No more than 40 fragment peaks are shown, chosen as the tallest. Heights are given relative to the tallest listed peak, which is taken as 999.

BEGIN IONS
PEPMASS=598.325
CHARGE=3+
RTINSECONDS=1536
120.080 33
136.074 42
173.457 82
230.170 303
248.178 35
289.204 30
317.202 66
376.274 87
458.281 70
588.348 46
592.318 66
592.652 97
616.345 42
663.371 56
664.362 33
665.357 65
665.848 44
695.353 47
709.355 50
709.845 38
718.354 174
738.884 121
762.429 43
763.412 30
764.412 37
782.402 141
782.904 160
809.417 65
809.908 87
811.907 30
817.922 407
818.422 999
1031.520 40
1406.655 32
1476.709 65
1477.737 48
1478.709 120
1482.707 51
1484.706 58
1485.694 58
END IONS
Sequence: [TMT6plex]-SFGAAVIYNNEK[TMT6plex], carrying a sodium ion in place of a proton (+21.982 Da) at an undetermined site (confidence 90%)
Fragment matches: 376.274 is y1, 1031.520 is y6, 665.357 is y10 2+, 738.884 is y11 2+, 317.202 is b1, 592.318 is b4, 663.371 is b5, 762.429 is b6, 289.204 is a1, 592.652 is p-NH3 3+, 120.080 is Imm-F, 136.074 is Imm-Y, 230.170 is intact tag

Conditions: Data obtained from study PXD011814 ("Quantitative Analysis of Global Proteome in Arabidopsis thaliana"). Derived from Arabidopsis thaliana. The sample: material: seedling. The enzyme used for digestion was trypsin. Spectra were recorded on Q Exactive using HCD fragmentation.